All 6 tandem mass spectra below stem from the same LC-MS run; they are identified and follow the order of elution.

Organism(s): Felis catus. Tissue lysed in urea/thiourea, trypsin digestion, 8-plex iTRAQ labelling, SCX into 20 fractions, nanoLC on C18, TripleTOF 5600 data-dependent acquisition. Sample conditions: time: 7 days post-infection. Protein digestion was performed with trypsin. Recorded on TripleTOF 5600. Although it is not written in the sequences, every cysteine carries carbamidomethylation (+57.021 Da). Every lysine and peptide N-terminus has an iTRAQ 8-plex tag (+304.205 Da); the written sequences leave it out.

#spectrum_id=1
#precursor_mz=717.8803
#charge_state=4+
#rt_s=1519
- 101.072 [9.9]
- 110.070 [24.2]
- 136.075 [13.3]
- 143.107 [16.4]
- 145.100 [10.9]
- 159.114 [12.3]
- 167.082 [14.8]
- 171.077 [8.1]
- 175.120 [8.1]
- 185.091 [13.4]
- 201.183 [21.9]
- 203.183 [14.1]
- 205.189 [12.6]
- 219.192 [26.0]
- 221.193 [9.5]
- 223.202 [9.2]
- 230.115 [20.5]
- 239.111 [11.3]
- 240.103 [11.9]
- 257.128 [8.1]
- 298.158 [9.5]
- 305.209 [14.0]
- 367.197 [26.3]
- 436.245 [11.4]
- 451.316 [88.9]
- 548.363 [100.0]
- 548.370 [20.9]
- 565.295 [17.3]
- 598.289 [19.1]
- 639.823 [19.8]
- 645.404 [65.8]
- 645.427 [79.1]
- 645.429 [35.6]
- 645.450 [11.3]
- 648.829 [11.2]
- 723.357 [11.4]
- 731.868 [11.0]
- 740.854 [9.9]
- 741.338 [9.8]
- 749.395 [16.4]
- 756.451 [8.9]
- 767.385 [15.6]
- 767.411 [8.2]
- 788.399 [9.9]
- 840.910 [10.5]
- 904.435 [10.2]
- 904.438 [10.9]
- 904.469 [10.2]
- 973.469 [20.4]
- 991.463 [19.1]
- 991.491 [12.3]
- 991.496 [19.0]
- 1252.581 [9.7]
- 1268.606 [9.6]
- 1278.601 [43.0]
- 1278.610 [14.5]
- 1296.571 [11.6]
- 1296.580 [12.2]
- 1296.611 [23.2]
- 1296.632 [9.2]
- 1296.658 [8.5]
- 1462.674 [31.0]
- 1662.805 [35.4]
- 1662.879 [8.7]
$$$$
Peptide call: METTHSFGTPSISVSTQQPPK (0.99)
Monoisotopic mass: 2867.4949 Da | Share of listed intensity explained: 39% | Cleavages seen: 12 of 20
Interpreted peaks: y1 at 451.316, y2 at 548.370, y3 at 645.427, b1 at 436.245, b2 at 565.295, b4 at 767.385, b5 at 904.438, b6 at 991.491, b8++ at 598.289, b9 at 1296.611, b11++ at 740.854, b13++ at 840.910, y4-NH3 at 756.451, b6-H2O at 973.469, b9-H2O at 1278.610, b11-H2O at 1462.674, b12-H2O++ at 788.399, b13-H2O at 1662.805, imm Q at 101.072, imm H at 110.070, whole tag at 305.209

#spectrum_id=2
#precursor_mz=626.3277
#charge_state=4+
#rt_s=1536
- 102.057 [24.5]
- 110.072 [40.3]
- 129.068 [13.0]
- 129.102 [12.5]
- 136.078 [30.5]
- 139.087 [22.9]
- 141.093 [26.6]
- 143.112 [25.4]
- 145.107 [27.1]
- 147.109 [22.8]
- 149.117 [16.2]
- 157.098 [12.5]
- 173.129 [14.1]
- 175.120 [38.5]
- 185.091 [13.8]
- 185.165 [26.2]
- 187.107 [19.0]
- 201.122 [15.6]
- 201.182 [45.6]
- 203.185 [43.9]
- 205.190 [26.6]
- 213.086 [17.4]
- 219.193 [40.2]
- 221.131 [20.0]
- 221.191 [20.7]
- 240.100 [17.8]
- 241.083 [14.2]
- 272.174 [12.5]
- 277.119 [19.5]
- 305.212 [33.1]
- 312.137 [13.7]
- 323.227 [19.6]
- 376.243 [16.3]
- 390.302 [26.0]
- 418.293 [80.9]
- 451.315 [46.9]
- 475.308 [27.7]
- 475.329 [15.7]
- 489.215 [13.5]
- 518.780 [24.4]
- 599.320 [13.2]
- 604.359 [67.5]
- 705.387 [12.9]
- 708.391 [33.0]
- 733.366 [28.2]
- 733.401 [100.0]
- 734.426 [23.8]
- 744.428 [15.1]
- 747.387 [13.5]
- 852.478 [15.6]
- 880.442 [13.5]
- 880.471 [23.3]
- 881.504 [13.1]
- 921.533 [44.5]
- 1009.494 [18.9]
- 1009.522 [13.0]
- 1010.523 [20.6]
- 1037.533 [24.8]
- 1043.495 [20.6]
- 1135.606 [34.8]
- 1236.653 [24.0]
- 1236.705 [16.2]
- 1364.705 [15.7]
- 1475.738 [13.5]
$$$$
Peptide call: IGEEFEEQTVDGRPCK (0.99)
Monoisotopic mass: 2501.2682 Da | Share of listed intensity explained: 38% | Cleavages seen: 12 of 15
Interpreted peaks: y1 at 451.315, y3 at 708.391, y5 at 921.533, y6++ at 518.780, y7 at 1135.606, y8 at 1236.653, y9 at 1364.705, y10++ at 747.387, b1 at 418.293, b3 at 604.359, b4 at 733.401, b5 at 880.471, b6 at 1009.522, y10-H2O at 1475.738, a1 at 390.302, a5 at 852.478, whole tag at 305.212

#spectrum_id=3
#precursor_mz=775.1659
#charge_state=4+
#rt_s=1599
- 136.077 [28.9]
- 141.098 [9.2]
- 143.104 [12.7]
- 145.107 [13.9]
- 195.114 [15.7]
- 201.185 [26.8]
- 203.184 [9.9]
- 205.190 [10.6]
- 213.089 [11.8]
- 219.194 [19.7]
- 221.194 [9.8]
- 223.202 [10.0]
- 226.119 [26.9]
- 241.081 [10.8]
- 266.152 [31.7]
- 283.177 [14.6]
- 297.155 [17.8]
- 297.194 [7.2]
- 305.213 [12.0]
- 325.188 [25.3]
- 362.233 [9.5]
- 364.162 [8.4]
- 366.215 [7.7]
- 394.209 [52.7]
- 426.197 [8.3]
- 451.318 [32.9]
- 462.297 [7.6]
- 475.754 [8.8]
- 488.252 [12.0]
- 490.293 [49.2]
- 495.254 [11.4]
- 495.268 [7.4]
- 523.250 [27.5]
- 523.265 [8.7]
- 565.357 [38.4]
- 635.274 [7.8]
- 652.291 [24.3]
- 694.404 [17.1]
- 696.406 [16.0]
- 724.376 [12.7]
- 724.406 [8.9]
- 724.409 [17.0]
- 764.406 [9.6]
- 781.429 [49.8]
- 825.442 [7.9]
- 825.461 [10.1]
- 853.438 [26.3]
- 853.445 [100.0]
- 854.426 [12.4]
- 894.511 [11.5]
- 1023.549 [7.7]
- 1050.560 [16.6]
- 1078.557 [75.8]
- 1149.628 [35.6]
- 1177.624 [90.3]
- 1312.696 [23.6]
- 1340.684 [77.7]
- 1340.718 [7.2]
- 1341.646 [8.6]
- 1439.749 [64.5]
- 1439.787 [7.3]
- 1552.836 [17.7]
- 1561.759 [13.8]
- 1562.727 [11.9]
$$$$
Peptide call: GQPHEPQVYVLPPAQEELSENK (0.99)
Monoisotopic mass: 3096.6341 Da | Share of listed intensity explained: 74% | Cleavages seen: 17 of 21
Interpreted peaks: y1 at 451.318, y2 at 565.357, y3 at 694.404, y4 at 781.429, y5 at 894.511, y6 at 1023.549, b1 at 362.233, b2 at 490.293, b4 at 724.406, b5 at 853.445, b6++ at 475.754, b7 at 1078.557, b8 at 1177.624, b9 at 1340.684, b10 at 1439.749, b11 at 1552.836, b12++ at 825.442, y4-NH3 at 764.406, a2 at 462.297, a4 at 696.406, a7 at 1050.560, a8 at 1149.628, a9 at 1312.696, internal-PP at 195.114, internal-QP at 226.119, internal-PAQ at 297.155, internal-PQV at 325.188, internal-PHE at 364.162, internal-PPAQ at 394.209, internal-PAQE at 426.197, internal-PQVY at 488.252, internal-PPAQE at 523.250, internal-PPAQEE at 652.291, imm Y at 136.077, whole tag at 305.213

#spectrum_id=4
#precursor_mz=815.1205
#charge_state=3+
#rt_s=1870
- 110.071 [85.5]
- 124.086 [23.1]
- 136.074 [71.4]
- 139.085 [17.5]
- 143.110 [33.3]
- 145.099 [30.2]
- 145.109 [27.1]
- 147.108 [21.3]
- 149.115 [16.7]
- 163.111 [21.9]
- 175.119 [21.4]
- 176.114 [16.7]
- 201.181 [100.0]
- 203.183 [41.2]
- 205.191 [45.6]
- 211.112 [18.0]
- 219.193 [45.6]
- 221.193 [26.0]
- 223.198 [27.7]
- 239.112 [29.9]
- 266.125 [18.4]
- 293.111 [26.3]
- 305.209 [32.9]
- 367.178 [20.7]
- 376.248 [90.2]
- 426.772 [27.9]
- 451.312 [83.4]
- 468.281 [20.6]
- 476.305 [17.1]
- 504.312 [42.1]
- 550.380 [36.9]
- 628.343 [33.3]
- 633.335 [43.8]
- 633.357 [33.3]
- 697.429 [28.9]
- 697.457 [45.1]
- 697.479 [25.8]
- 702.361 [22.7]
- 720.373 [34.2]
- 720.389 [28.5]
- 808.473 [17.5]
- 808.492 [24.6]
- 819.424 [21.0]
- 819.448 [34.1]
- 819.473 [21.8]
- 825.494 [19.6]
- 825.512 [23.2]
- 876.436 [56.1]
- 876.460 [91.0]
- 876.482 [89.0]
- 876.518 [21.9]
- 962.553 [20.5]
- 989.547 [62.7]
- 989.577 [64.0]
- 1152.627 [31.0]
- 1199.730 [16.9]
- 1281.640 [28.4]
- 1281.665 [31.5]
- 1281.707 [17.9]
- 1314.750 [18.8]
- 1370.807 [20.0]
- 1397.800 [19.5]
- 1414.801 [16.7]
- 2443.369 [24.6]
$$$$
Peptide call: AQESVGIYEVTHQFVK (0.99)
Monoisotopic mass: 2442.3368 Da | Share of listed intensity explained: 38% | Cleavages seen: 13 of 15
Interpreted peaks: y1 at 451.312, y2 at 550.380, y3 at 697.457, y4 at 825.512, b1 at 376.248, b2 at 504.312, b3 at 633.357, b4 at 720.389, b5 at 819.448, b6 at 876.482, b7 at 989.547, b8 at 1152.627, b9 at 1281.665, y4-NH3 at 808.492, b4-H2O at 702.361, a2 at 476.305, imm H at 110.071, imm Y at 136.074

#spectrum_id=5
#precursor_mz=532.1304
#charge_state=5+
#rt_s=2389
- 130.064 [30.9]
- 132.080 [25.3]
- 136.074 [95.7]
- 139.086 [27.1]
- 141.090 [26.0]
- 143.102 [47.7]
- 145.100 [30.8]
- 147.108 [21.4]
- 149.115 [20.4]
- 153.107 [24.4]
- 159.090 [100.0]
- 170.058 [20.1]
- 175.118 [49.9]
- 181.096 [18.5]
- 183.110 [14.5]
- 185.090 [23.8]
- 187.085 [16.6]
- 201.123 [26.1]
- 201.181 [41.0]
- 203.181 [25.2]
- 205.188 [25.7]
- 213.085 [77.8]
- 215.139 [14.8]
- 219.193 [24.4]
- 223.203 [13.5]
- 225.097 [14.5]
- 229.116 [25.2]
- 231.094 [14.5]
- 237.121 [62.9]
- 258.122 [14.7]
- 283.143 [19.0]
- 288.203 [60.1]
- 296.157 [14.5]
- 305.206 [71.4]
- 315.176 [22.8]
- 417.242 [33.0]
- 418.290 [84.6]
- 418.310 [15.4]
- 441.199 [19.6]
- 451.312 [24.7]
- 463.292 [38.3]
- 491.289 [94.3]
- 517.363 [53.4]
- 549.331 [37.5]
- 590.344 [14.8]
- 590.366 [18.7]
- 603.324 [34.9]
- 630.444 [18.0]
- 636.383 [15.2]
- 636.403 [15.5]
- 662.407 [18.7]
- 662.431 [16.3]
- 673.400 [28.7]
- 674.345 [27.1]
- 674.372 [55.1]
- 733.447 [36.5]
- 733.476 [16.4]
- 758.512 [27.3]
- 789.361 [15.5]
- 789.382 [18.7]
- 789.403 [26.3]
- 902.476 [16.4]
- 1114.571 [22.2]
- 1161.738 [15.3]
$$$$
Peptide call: IVLQPPTIVTEVIEVNKR (0.90)
Monoisotopic mass: 2655.6148 Da | Share of listed intensity explained: 12% | Cleavages seen: 6 of 17
Interpreted peaks: y1 at 175.118, y7 at 1161.738, b1 at 418.290, b2 at 517.363, b3 at 630.444, b4 at 758.512

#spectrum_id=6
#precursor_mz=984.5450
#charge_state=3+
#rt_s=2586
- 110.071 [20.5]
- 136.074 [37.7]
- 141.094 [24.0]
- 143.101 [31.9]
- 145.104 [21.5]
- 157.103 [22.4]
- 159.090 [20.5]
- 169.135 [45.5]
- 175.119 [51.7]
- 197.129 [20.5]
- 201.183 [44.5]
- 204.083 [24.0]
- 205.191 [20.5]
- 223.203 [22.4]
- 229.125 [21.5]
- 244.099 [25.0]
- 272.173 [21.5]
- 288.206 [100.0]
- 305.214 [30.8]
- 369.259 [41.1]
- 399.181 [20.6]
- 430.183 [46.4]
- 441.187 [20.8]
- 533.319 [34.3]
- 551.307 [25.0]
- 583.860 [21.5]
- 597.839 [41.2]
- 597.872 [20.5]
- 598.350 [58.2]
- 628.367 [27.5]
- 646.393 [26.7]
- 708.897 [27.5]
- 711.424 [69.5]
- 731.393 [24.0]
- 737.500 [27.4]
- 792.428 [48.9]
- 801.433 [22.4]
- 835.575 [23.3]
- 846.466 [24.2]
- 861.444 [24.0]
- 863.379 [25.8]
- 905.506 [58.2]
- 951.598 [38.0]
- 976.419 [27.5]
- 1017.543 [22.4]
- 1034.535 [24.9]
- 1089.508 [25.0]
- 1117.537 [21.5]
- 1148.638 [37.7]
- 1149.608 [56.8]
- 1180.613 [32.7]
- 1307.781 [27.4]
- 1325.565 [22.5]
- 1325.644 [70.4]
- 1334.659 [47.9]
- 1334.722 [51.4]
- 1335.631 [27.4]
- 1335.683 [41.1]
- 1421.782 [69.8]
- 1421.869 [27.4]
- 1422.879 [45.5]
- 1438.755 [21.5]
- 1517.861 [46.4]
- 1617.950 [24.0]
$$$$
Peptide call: KVDNELNPVWNEILEFDLR (0.99)
Monoisotopic mass: 2950.6014 Da | Share of listed intensity explained: 33% | Cleavages seen: 12 of 18
Interpreted peaks: y1 at 175.119, y2 at 288.206, y6 at 792.428, y7 at 905.506, y8 at 1034.535, y10 at 1334.659, b1 at 737.500, b1++ at 369.259, b3 at 951.598, b4++ at 533.319, b5++ at 597.839, b6 at 1307.781, b7++ at 711.424, b9 at 1617.950, y8-NH3 at 1017.543, imm W at 159.090, whole tag at 305.214